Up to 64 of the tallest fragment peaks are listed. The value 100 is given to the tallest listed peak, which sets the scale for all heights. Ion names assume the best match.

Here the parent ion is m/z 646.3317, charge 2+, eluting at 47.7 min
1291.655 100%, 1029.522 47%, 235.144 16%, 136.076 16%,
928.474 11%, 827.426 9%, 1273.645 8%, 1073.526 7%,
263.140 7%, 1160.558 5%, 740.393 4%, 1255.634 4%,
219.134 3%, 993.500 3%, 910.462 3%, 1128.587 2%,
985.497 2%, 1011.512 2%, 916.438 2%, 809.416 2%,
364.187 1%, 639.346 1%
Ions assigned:
  136.076 imm Y
  219.134 y2
  235.144 a2
  263.140 b2
  364.187 b3
  639.346 y5
  740.393 y6
  809.416 b7
  827.426 y7
  910.462 b8
  928.474 y8
  1011.512 y9-18
  1029.522 y9
  1073.526 b9
  1128.587 y10
  1160.558 b10
  1291.655 p
Proposed sequence: YVTTSTRTYSL (confident)
Mods: none; Molecular formula: C57H90N14O20; Theoretical neutral mass: 1290.6456 Da; Explained intensity: 93%; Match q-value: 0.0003; Source protein: Vimentin (VIM, P08670); Residues: 30-40; Organism: Homo sapiens; Precursor neutral mass: 1290.649 Da; Order not fixed by the main ion series: none

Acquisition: Organism of origin: Homo sapiens. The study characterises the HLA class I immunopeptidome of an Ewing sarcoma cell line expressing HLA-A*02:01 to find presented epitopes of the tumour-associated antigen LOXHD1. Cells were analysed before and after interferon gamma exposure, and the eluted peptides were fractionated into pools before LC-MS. Sample conditions: run type: fraction series; strain: SK-N-MC expressing HLA-A*02:01; material: cells; health: Ewing sarcoma; treatment: untreated; extract: HLA class I peptides (bb7.2 immunoprecipitation); fraction: 7. Note that the peptides were measured with no protease digestion. MS used: Orbitrap Fusion.